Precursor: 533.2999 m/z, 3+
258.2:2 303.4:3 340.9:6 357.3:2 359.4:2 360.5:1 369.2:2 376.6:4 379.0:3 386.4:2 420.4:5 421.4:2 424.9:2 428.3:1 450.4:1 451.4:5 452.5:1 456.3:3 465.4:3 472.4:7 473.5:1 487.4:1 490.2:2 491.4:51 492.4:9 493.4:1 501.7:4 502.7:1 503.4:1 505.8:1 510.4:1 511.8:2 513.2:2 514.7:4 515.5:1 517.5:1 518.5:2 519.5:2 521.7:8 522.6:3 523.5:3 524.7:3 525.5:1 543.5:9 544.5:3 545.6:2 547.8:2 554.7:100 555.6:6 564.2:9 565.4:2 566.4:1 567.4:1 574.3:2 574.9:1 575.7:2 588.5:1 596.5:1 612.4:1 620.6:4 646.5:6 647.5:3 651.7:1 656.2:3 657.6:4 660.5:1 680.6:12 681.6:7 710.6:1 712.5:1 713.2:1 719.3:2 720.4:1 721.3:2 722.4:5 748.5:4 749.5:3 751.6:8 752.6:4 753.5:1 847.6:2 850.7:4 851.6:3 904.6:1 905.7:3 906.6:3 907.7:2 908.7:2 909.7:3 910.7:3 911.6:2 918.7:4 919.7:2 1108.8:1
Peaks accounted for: 359.4 is y3 +ALR | 472.4 is y4 +L | 543.5 is y5 +A | 680.6 is y6 +H | 340.9 is y6 2+ | 751.6 is y7 +A | 850.7 is y8 +V | 554.7 is y10 2+ +PC[Carbamidomethyl] | 491.4 is b2 +[TMTpro]-AD | 748.5 is b4 +PC[Carbamidomethyl] | 918.7 is b6 +VA | 564.2 is b8 2+ +HA | 620.6 is b9 2+ +L | 473.5 is y4 iso1 | 492.4 is b2 iso1 | 544.5 is y5 iso1 | 681.6 is y6 iso1 | 752.6 is y7 iso1 | 851.6 is y8 iso1 | 919.7 is b6 iso1
Assignment: [TMTpro]-ADPC[Carbamidomethyl]VAHALALR (confidence 99%)
Elemental formula: C63[13C]7H117N19[15N]2O19S | Calculated monoisotopic mass: 1596.8731 Da | Precursor mass error: +3.0 ppm | Intensity explained: 59% | Taxon: Homo sapiens | Stretches of unproven order: A1-D2, P3-C4, A10-R12

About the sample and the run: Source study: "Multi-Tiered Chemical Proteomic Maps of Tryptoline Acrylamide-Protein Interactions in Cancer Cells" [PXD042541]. The biological source of the sample is Homo sapiens. The sample was digested using trypsin. Fragmentation by CID. The fragment scans are low resolution (about ±0.5 m/z).